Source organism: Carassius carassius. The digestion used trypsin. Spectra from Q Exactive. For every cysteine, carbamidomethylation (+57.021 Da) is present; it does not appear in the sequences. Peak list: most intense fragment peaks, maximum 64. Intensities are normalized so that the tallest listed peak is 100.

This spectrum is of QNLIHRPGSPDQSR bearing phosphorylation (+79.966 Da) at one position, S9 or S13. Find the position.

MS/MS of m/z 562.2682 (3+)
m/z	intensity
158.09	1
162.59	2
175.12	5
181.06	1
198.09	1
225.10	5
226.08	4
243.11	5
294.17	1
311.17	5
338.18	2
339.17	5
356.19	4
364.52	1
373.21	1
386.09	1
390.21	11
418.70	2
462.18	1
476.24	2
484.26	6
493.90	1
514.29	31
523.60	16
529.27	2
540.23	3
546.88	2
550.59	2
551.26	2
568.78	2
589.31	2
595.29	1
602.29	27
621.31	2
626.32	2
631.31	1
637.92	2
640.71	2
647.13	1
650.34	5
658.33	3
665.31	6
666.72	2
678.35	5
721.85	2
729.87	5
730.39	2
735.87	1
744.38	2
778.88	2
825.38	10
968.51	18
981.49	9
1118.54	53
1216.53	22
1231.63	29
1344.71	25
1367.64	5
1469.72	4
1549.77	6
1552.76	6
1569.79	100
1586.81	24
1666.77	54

Localized to S9: QNLIHRPGS[Phospho]PDQSR. Agreement with y3 at 390.21 and y5 at 602.29 is found for S9 but not for S13.

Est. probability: 99%
Interpreted peaks:
175.12 → y1
390.21 → y3
602.29 → y5
462.18 → y8²⁺
540.23 → y9²⁺
1216.53 → y10
665.31 → y11²⁺
721.85 → y12²⁺
778.88 → y13²⁺
243.11 → b2
356.19 → b3
158.09 → y1-NH3
825.38 → y8-H3PO4
981.49 → y9-H3PO4
1118.54 → y10-H3PO4
1231.63 → y11-H3PO4
1344.71 → y12-H3PO4
729.87 → y13-H3PO4²⁺
225.10 → b2-H2O
226.08 → b2-NH3
338.18 → b3-H2O
339.17 → b3-NH3
589.31 → b5-NH3
373.21 → b6-NH3²⁺
294.17 → internal-HR